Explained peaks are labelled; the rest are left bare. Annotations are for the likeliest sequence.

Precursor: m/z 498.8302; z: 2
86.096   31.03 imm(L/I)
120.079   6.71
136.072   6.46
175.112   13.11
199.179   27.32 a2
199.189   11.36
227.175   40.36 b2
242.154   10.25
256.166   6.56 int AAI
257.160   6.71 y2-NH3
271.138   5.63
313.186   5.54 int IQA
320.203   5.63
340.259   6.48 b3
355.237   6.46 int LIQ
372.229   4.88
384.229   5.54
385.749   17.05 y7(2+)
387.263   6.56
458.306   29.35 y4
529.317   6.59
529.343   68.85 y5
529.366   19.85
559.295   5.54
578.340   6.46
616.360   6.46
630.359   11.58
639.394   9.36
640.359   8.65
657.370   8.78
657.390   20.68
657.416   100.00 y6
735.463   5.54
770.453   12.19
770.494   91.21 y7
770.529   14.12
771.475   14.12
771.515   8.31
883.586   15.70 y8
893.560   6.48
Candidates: {"LLIQAAIVR": "99%"}
Mods: none; Monoisotopic mass: 995.6492 Da; Error: -3.3 ppm; Intensity explained: 65%; Cleavages seen: 5 of 8; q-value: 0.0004; Protein's organism: Homo sapiens; Measured neutral mass: 995.646 Da; Order taken from the database: A6-R9

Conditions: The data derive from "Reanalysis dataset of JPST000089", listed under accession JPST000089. The biological material was derived from Homo sapiens. Cleavage enzyme: trypsin. Instrument: TripleTOF 5600.